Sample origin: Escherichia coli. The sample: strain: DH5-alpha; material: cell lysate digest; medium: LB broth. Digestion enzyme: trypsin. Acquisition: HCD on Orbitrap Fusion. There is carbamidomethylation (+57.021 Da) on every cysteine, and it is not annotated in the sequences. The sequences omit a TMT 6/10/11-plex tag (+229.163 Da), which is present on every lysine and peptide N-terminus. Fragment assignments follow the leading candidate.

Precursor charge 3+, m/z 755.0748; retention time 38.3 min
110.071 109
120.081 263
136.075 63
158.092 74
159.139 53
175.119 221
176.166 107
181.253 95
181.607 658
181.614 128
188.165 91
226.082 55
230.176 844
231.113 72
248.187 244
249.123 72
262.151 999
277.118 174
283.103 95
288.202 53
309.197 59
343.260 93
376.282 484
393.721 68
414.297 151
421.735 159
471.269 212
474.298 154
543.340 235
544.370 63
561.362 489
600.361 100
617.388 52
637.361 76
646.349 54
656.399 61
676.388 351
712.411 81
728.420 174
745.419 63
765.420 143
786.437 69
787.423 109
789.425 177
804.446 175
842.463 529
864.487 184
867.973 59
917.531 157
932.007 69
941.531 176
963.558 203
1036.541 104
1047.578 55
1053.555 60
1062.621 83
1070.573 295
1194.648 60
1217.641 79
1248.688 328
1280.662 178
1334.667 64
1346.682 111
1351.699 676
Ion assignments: 376.282: y1 +K | 561.362: y3 +GQ | 676.388: y4 +D | 804.446: y5 +Q | 917.531: y6 +I | 343.260: b1 +L | 414.297: b2 +A | 543.340: b3 +E | 600.361: b4 +G | 728.420: b5 +Q | 842.463: b6 +N | 941.531: b7 +V | 1070.573: b8 +E | 1217.641: b9 +F | 1346.682: b10 +E | 786.437: y5-H2O | 787.423: y5-NH3 | 393.721: y5-H2O++ | 1053.555: b8-NH3 | 120.081: Imm-F
Matches:
* LAEGQNVEFEIQDGQK | 0.99
Modifications: only the fixed ones | Chemical formula: C93[13C]8H161N23[15N]2O33 | Precursor error: +5.7 ppm | Bond coverage: 14 of 15 | Organism: Escherichia coli | Precursor neutral mass: 2262.203 Da | Peptide ends: one end was not made by the enzyme